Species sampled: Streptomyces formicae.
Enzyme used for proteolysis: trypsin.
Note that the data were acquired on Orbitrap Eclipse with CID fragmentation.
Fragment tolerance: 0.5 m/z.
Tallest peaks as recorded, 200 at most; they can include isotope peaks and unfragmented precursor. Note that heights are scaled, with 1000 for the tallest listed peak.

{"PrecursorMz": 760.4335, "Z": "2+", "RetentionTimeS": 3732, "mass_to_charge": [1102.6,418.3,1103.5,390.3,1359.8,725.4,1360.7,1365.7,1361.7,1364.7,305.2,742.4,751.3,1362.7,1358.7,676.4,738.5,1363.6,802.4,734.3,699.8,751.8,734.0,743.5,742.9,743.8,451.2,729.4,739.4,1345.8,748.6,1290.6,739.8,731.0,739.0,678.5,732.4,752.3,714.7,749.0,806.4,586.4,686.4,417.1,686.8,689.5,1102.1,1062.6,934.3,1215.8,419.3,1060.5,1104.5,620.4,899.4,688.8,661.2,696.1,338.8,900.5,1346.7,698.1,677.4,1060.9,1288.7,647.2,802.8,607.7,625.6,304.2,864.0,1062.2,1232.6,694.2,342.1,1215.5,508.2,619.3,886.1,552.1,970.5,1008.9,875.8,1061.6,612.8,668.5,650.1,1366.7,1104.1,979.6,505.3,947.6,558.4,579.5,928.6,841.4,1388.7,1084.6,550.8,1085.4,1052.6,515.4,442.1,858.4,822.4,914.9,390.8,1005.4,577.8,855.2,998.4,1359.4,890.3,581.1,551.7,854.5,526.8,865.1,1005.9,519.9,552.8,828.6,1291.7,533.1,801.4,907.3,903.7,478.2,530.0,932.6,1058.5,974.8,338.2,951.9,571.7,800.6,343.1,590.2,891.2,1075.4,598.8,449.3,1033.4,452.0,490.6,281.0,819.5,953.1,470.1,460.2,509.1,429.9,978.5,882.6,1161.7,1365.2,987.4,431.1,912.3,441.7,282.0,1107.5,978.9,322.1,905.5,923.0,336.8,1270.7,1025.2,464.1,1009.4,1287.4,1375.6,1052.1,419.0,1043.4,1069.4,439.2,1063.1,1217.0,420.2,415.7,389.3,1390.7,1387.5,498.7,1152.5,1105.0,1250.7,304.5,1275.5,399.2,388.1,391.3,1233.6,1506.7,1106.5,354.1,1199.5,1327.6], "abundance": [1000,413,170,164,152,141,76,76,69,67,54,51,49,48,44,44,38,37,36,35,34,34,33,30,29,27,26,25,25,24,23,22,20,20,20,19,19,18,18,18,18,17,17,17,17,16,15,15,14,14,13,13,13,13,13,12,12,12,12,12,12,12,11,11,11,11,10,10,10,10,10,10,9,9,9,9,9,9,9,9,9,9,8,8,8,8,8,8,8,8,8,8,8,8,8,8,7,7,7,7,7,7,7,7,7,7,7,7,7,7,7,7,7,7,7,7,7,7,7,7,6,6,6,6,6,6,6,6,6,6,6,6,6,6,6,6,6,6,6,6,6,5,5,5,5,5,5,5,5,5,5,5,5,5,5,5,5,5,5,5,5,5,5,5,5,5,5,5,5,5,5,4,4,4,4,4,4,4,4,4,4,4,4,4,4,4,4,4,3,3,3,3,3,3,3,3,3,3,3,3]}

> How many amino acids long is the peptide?
Number of residues: 11.

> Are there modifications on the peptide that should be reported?
Yes. Modification(s): a TMTpro tag on the N-terminus and carbamidomethylation on C7.

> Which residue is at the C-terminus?
Arginine (R).

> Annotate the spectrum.
1102.6 (y10), 418.3 (b1 +(tmtpro)-I), 1345.8 (b10), 390.3 (a1), 1103.5 (y10 isotope), 1346.7 (b10 isotope)

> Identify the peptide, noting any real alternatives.
(tmtpro)-IPAQSVC(cam)TAIR
P(correct): 0.99

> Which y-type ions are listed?
y10.